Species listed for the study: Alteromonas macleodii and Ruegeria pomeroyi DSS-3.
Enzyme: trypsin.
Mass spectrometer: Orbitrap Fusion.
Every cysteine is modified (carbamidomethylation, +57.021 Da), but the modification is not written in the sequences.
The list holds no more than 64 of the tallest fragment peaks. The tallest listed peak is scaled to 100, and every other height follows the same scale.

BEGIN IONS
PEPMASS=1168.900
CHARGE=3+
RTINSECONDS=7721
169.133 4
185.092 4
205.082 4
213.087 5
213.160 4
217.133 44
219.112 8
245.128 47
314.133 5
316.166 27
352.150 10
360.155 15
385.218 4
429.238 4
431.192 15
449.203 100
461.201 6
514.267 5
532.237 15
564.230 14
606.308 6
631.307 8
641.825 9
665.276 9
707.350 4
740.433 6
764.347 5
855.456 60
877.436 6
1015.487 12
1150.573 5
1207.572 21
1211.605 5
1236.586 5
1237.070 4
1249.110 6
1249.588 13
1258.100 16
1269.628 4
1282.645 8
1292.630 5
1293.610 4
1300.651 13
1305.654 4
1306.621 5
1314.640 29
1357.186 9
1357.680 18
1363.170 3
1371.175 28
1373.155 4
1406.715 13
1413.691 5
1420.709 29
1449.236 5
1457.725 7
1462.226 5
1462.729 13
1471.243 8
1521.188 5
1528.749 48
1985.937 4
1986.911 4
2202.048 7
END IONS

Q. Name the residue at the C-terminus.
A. Residue: aspartate (D).

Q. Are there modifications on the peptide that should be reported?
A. The answer is no.

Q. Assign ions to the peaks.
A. 205.08 is y2 +AD | 352.15 is y3 +F | 449.20 is y4 +P | 564.23 is y5 +D | 665.28 is y6 +T | 764.35 is y7 +V | 877.44 is y8 +L | 385.22 is b3 +RVE | 514.27 is b4 +E | 740.43 is b6 +LI | 855.46 is b7 +D | 1015.49 is b8 +C | 1211.61 is b10 +PV | 606.31 is b10 2+ | 1282.65 is b11 +A | 641.83 is b11 2+ | 1413.69 is b12 +M | 707.35 is b12 2+ | 1207.57 is b21 2+ | 1258.10 is b22 2+ +T | 1314.64 is b23 2+ +I | 1371.18 is b24 2+ +L | 1420.71 is b25 2+ +V | 1471.24 is b26 2+ +T | 1528.75 is b27 2+ +D | 431.19 is y4-H2O | 1249.59 is b22-NH3 2+ | 1462.23 is b26-H2O 2+ | 1462.73 is b26-NH3 2+ | 185.09 is int(SP) | 213.09 is int(DP) | 213.16 is int(LV) | 217.13 is int(PF-CO) | 219.11 is int(FA) | 245.13 is int(PF) | 314.13 is int(SPE) | 316.17 is int(PFA) | 360.16 is int(DPF) | 461.20 is int(TDPF)

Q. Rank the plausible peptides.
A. RVEELIDCPVAMVSTSPEREDTILVTDPFAD, 99%

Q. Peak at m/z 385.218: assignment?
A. The peak at m/z 385.218 is assigned to b3, which represents the first 3 residues (RVE), charge 1+.

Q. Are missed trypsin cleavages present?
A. Yes; the enzyme missed 2, after R1 and R19.